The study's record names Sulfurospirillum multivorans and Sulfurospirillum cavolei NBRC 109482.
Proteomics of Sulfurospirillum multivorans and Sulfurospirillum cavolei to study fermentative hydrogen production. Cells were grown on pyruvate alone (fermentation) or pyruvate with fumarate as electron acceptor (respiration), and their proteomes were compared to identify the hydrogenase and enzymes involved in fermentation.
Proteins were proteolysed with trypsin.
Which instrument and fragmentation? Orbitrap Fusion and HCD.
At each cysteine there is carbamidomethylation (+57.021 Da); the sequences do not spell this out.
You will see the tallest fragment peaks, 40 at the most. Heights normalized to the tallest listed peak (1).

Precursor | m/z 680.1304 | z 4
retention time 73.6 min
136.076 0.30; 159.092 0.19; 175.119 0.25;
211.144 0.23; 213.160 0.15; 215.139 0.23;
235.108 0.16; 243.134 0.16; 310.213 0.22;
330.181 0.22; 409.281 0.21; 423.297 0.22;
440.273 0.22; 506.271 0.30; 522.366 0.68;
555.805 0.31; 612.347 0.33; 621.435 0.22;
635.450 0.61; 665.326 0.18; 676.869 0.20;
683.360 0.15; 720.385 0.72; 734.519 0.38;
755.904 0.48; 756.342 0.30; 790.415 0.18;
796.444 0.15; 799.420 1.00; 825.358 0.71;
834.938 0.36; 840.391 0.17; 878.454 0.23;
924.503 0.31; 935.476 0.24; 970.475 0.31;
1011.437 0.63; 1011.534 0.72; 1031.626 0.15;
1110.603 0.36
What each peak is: 175.119 y1 +R, 440.273 y3 +HK, 683.360 y5 +QD, 796.444 y6 +L, 924.503 y8 +GA, 1011.534 y9 +S, 506.271 y9^2+, 1110.603 y10 +V, 555.805 y10^2+, 612.347 y11^2+ +I, 676.869 y12^2+ +E, 720.385 y13^2+ +S, 755.904 y14^2+ +A, 799.420 y15^2+ +S, 834.938 y16^2+ +A, 878.454 y17^2+ +S, 935.476 y19^2+ +GG, 211.144 b2 +LP, 423.297 b4 +LV, 522.366 b5 +V, 635.450 b6 +L, 734.519 b7 +V, 790.415 y15-18^2+, 1031.626 b11-18, 213.160 LV internal, 215.139 EI-28 internal, 243.134 EI internal, 310.213 PLV internal, 409.281 PLVV internal, 621.435 PLVVLV internal
Best candidate: LPLVVLVNGGSASASEIVSGALQDHKR (prob. 0.98)
Explained intensity: 76% | Protein match: Carboxy-terminal-processing protease (prc2, A0AA86DYI4) | Protein's organism: Sulfurospirillum multivorans | Measured neutral mass: 2716.492 Da